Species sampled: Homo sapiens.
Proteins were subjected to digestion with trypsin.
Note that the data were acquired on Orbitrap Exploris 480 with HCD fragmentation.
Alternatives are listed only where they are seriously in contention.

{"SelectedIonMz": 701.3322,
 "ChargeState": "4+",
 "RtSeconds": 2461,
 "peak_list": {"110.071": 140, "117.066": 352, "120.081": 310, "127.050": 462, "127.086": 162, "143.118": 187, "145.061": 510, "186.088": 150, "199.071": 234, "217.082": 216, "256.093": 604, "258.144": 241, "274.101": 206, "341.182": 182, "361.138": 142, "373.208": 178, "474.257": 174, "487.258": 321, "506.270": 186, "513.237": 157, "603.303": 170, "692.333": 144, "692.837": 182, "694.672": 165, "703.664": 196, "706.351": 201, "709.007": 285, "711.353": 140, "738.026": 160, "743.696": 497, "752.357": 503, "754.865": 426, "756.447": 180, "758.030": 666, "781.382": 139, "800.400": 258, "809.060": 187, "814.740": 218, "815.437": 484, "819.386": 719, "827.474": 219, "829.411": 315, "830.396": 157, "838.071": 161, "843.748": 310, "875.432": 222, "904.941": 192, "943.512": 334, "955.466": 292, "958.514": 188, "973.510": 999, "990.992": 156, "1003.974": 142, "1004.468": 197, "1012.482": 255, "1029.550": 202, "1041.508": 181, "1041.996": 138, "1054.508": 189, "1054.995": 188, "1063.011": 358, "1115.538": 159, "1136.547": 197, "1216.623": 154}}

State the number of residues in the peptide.
A total of 26 residues.

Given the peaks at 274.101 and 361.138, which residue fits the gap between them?
That is a gap of 87.037, so it matches serine (S) (residue mass 87.032).

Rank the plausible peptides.
GSESGIFTNTK(carb)ESSSHHPGIAEFPSR
Probability: 90%
Lower-ranked matches: none

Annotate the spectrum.
506.270  y4
706.351  y6
973.510  y9
487.258  y9^2+
711.353  y13^2+
754.865  y14^2+
819.386  y15^2+
904.941  y16^2+
955.466  y17^2+
1012.482  y18^2+
1063.011  y19^2+
709.007  y19^3+
1136.547  y20^2+
758.030  y20^3+
814.740  y22^3+
843.748  y23^3+
145.061  b2
274.101  b3
361.138  b4
1003.974  y18-17^2+
1054.508  y19-17^2+
127.050  b2-18
256.093  b3-18
513.237  b6-18
117.066  a2
199.071  int SE-18
217.082  int SE
258.144  int SGI
110.071  imm H
120.081  imm F
1004.468  y18-17^2+ isotope

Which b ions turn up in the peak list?
b2, b3 and b4.